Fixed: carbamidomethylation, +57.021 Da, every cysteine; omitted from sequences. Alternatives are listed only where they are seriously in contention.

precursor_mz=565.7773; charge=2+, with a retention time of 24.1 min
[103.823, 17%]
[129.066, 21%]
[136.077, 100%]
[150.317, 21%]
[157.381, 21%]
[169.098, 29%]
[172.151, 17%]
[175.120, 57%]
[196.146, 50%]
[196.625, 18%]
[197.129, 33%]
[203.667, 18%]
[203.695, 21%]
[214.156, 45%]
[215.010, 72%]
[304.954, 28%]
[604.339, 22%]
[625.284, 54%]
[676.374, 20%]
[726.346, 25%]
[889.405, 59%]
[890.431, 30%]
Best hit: QIYTGYTER (confidence 99%)
Modified residues: none
Elemental formula: C50H75N13O17
Theoretical neutral mass: 1129.5404 Da
Precursor error: -0.3 ppm
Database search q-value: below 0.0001
From protein: Citrate synthase 1 (gltA2, P9WPD5)
Measured neutral mass: 1129.540 Da
Stretches of unproven order: Q1-I2, Y3-T4, G5-Y6, T7-E8
Annotated peaks: y1+ at 175.120 | y5+ at 625.284 | y7+ at 889.405 | b6+ at 726.346 | a2+ at 214.156 | immonium Y at 136.077

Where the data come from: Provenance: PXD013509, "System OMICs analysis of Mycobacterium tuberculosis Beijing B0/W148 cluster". The sample was sourced from Mycobacterium tuberculosis. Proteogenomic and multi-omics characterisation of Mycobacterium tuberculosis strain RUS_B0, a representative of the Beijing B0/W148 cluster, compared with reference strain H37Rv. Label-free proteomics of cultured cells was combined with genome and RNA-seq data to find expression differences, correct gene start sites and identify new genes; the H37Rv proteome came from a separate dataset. Experimental condition: material: cells; medium: Middlebrook 7H9 with OADC; extract: whole-cell lysate, in-gel trypsin digest. Digestion enzyme: trypsin. Note that the instrument was Q Exactive.